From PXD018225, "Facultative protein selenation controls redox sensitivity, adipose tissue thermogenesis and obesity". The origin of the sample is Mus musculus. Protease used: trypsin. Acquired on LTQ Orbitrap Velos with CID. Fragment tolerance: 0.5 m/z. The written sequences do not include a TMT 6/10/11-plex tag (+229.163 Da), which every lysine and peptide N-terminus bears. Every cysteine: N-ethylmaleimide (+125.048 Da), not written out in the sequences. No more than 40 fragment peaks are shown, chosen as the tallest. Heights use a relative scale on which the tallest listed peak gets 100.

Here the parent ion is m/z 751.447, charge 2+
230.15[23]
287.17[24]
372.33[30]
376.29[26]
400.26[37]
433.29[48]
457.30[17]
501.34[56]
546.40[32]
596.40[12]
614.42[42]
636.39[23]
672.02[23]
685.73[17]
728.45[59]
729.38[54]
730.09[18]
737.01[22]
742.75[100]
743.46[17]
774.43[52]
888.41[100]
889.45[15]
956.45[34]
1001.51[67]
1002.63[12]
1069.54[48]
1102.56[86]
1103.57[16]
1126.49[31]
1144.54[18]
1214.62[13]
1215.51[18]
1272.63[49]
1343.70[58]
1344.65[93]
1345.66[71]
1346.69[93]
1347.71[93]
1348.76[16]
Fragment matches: 287.17 = b1, 372.33 = a2, 376.29 = y1, 400.26 = b2, 433.29 = y2, 501.34 = b3, 546.40 = y3, 596.40 = b4-H2O, 614.42 = b4, 728.45 = b5, 742.75 = precursor-H2O(2+), 774.43 = y4, 888.41 = y5, 889.45 = y5 isotope, 956.45 = b6, 1001.51 = y6, 1002.63 = y6 isotope, 1069.54 = b7, 1102.56 = y7, 1103.57 = y7 isotope, 1126.49 = b8, 1215.51 = y8
Sequence: GLTLNCLGK
How sure: 99%
Formula: C61[13C]8H118N14[15N]2O18S; Theoretical neutral mass: 1500.8740 Da; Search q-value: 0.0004; Protein match: N-alpha-acetyltransferase 15, NatA auxiliary subunit (Naa15, Q80UM3); Residues: 53-61; Taxon: Mus musculus; Observed mass: 1500.879 Da